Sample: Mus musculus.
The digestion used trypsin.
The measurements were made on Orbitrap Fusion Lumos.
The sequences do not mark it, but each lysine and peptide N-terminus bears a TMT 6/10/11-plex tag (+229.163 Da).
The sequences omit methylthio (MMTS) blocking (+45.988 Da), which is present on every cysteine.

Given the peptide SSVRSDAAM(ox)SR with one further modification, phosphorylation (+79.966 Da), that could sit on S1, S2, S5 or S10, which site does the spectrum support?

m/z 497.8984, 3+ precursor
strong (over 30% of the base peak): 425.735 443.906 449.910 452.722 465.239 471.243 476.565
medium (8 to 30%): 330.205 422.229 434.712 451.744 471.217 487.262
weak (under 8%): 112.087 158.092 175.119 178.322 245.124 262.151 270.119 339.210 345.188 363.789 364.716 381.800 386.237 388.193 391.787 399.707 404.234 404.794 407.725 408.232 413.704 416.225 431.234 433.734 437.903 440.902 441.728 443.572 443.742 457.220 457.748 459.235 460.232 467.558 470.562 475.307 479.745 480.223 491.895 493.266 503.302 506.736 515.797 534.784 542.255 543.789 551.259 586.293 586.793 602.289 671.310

The modification is placed on S5, which gives SSVRS(ph)DAAM(ox)SR. For b4 2+ at 330.205, b2 at 404.234 and b3 at 503.302, S5 gives a match and placement on S2 gives none. Modification at S5 explains b4 2+ at 330.205, b2 at 404.234 and b3 at 503.302; modification at S1 does not. It is S5, and not S10, that fits b6 2+ at 471.217, b7 2+ at 506.736 and y5 at 551.259.

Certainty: 99%
Ion assignments: y1 at 175.119, y2 at 262.151, y4 at 480.223, y5 at 551.259, b2 at 404.234, b3 at 503.302, b4 2+ at 330.205, b5 2+ at 413.704, b6 2+ at 471.217, b7 2+ at 506.736, b8 2+ at 542.255, y1-NH3 at 158.092, y2-NH3 at 245.124, y3-CH4SO at 345.188, y4-CH4SO at 416.225, y5-CH4SO at 487.262, y6-CH4SO at 602.289, b5-H3PO4 2+ at 364.716, b6-H3PO4 2+ at 422.229, b7-H3PO4 2+ at 457.748, b8-H3PO4 2+ at 493.266, a3 at 475.307, precursor-H3PO4 3+ at 465.239, precursor-CH4SO 3+ at 476.565, precursor-H2O 3+ at 491.895, imm(R-NH3) at 112.087